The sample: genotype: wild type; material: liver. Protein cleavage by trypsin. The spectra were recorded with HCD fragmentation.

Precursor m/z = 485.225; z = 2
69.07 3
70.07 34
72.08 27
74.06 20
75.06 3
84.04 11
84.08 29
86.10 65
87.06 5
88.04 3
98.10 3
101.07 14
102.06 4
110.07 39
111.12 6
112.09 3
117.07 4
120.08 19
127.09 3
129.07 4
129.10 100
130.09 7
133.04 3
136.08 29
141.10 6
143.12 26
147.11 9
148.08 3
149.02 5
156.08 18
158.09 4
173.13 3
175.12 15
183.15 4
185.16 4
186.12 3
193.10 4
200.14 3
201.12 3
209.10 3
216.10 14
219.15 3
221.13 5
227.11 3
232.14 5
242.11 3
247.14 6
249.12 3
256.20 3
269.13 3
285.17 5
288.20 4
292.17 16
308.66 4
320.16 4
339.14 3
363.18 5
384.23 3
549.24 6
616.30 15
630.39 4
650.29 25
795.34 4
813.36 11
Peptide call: (cam)-VYTGEMGR
Assignment confidence: medium, 75%
Neutral mass: 968.435 Da
Interpreted peaks:
- V immonium, 72.08
- T immonium, 74.06
- E-H2O immonium, 84.04
- E immonium, 102.06
- R-NH3 immonium, 112.09
- a1, 129.10
- Y immonium, 136.08
- y1-NH3, 158.09
- y1, 175.12
- y2, 232.14
- a2, 292.17
- b2, 320.16
- y3, 363.18
- y5, 549.24
- y6, 650.29
- b7, 795.34
- y7, 813.36